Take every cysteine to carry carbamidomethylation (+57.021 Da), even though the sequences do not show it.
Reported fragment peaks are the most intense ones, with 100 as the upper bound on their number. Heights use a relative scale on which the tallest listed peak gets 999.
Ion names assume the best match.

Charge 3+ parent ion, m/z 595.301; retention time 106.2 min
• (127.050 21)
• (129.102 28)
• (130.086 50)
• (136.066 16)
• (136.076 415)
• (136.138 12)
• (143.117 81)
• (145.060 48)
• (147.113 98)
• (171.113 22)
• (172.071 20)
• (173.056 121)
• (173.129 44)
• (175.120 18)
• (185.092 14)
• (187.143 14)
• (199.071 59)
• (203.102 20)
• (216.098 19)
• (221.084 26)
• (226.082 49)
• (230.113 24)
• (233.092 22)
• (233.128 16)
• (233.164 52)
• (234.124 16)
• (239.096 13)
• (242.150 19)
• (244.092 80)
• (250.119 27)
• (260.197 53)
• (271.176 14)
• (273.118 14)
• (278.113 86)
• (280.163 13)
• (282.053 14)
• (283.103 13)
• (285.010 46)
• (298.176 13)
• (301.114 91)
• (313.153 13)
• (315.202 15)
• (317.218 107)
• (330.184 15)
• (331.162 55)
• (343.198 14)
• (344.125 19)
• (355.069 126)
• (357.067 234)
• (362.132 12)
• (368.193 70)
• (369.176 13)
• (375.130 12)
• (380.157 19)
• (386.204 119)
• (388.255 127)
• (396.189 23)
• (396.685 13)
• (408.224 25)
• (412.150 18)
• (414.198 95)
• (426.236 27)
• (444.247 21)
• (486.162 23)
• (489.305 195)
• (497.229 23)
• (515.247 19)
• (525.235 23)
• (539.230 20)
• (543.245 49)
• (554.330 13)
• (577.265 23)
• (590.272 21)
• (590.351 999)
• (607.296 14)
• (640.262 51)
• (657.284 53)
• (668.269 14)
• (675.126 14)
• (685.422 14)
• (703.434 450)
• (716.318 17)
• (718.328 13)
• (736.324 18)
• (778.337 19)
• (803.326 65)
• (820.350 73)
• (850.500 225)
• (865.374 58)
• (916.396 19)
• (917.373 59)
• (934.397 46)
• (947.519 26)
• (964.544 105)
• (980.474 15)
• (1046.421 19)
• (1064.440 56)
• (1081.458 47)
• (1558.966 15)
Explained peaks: y_1-H2O at 129.102, y_1-NH3 at 130.086, imm(Y) at 136.076, internal-GI-CO at 143.117, a_2 at 145.060, y_1 at 147.113, internal-GI at 171.113, b_2 at 173.056, internal-TT-H2O at 185.092, internal-TT at 203.102, a_3 at 216.098, b_3-H2O at 226.082, internal-TAG at 230.113, internal-AGI at 242.150, b_3 at 244.092, internal-NY-CO at 250.119, y_2 at 260.197, a_4 at 273.118, internal-NY at 278.113, b_4-H2O at 283.103, b_4 at 301.114, y_3 at 317.218, internal-TTAG at 331.162, internal-TAGL at 343.198, a_5 at 386.204, y_4 at 388.255, b_5-H2O at 396.189, b_5 at 414.198, y_5 at 489.305, a_6 at 515.247, b_6-H2O at 525.235, b_6 at 543.245, y_6 at 590.351, b_7-NH3 at 640.262, b_7 at 657.284, y_7-H2O at 685.422, y_7 at 703.434, b_8-NH3 at 803.326, b_8 at 820.350, y_8 at 850.500, b_9 at 934.397, y_9-NH3 at 947.519, y_9 at 964.544, b_10-NH3 at 1064.440, b_10 at 1081.458
Best match: N[Deamidated]GAGIENYNFITTAGLK, 98%
Cleavages seen: 15 of 16
Precursor neutral mass: 1782.881 Da

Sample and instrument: Species in the dataset: Escherichia coli and Bacillus subtilis subsp. subtilis 6051-HGW. Sample details: strain: K12; material: cells; medium: M9 minimal medium with glucose; treatment: glucose-2-13C labeling; dose: 0% 13C2 glucose (natural abundance). The digesting enzyme was trypsin. Setup: Q Exactive Plus, HCD.